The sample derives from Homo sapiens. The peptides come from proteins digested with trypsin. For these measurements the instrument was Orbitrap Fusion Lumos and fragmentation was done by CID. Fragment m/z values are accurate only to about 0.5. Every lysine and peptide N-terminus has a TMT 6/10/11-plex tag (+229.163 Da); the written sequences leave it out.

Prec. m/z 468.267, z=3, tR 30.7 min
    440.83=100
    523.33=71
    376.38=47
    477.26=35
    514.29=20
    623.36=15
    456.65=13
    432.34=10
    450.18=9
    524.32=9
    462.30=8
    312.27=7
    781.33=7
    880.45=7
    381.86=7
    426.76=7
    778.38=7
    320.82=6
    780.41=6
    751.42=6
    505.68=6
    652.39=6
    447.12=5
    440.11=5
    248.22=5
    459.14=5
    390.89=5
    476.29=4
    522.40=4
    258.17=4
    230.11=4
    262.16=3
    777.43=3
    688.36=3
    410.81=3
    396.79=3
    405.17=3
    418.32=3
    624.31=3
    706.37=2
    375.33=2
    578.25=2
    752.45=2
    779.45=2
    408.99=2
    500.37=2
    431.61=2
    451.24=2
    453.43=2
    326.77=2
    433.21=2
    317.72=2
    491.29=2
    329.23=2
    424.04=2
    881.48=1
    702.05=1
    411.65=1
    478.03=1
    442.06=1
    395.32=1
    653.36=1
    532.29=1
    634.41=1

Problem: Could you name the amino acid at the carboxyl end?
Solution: Lysine (K)

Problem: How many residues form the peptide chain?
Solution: 7 residues long.

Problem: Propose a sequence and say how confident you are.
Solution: VFM(+15.99)QEFK
P(correct): 90%
Could also be: none in contention

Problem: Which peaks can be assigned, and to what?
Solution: y2 = 523.33 | y2²⁺ = 262.16 | y3 = 652.39 | y4 = 780.41 | y4²⁺ = 390.89 | b2 = 476.29 | b3 = 623.36 | b4 = 751.42 | b5 = 880.45 | b5²⁺ = 440.83 | b6²⁺ = 514.29 | y1 or b4²⁺ = 376.38 | prec-H2O³⁺ = 462.30 | y2 M+1 = 524.32 | b3 M+1 = 624.31 | y3 M+1 = 653.36 | b4 M+1 = 752.45 | b5 M+1 = 881.48

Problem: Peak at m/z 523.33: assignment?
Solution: The ion y2 gives the peak at m/z 523.33; it corresponds to the last 2 residues (FK), charge 1+.

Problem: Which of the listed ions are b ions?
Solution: b2, b3, b4, b5 and b6.